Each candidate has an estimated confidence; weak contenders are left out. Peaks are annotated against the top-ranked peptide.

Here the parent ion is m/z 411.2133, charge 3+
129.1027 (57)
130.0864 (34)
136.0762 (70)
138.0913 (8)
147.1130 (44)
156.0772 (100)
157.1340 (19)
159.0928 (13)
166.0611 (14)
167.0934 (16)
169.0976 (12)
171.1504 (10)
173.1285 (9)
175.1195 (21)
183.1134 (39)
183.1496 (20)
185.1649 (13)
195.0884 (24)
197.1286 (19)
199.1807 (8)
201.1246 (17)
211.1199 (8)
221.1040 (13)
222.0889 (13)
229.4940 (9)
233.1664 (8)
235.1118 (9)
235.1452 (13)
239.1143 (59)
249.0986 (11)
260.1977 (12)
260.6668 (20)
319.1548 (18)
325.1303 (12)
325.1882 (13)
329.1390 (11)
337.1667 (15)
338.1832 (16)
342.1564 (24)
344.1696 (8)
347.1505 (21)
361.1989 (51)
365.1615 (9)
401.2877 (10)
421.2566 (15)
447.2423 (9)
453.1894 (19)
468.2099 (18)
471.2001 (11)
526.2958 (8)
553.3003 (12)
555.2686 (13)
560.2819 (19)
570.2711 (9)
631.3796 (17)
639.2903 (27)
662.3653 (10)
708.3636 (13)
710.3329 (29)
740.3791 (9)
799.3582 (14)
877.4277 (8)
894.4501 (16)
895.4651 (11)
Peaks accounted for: 156.0772 (y1); 342.1564 (y2); 471.2001 (y3); 570.2711 (y4); 894.4501 (y7); 201.1246 (b2); 338.1832 (b3); 662.3653 (b6); 453.1894 (y3-H2O); 877.4277 (y7-NH3); 183.1134 (b2-H2O); 173.1285 (a2); 325.1882 (internal-PIN); 553.3003 (internal-PINVE); 159.0928 (W immonium)
Ranking:
1. VTHPINVEWH	0.99
Formula: C57H82N16O15; Calculated mass: 1230.6146 Da; Backbone bonds with an ion: 6 of 9; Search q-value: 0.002; Precursor neutral mass: 1230.618 Da

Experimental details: Experimental condition: organism: Plasmodium falciparum; strain: NF54; extract: streptavidin pull-down of biotinylated proteins; method: nanoLC-MS/MS Orbitrap Exploris 480 DDA positive mode. Proteins were subjected to digestion with trypsin. Fragment ions were generated by HCD.